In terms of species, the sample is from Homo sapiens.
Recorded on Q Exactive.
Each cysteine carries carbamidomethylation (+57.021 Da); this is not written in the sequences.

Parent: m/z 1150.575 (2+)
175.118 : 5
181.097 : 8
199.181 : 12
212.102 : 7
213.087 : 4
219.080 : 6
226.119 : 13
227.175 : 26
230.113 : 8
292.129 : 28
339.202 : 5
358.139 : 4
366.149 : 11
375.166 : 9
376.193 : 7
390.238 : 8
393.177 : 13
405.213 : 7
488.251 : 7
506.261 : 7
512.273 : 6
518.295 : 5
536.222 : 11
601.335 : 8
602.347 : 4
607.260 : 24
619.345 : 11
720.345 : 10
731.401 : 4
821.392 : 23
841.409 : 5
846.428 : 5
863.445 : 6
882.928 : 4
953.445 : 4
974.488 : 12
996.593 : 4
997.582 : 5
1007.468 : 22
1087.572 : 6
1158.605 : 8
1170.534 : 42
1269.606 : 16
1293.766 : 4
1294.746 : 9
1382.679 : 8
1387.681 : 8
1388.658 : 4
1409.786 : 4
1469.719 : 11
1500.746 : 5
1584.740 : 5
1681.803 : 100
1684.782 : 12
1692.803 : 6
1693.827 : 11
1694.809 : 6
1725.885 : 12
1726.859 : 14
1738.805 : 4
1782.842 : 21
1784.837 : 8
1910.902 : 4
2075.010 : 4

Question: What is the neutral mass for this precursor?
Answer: Multiplying (m/z − 1.00728) by 2 gives a neutral mass of 2299.135 Da.

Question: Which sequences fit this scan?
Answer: ILYQTPDSLVYWTIACGGSR [high]

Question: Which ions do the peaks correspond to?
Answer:
mz,ion
175.118,y1
376.193,y4
536.222,y5
607.260,y6
720.345,y7
821.392,y8
1007.468,y9
1170.534,y10
1269.606,y11
1382.679,y12
1469.719,y13
1584.740,y14
1681.803,y15
841.409,y15 2+
1782.842,y16
1910.902,y17
227.175,b2
390.238,b3
518.295,b4
619.345,b5
882.928,y16-H2O 2+
601.335,b5-H2O
199.181,a2
212.102,int QT-H2O
213.087,int PD
230.113,int QT
292.129,int YQ
375.166,int YQT-H2O
393.177,int YQT
405.213,int LYQ
506.261,int LYQT
512.273,int PDSLV
602.347,b5-H2O iso1

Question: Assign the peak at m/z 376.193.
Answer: The m/z 376.193 peak is y4, meaning the last 4 residues (GGSR), charge 1+.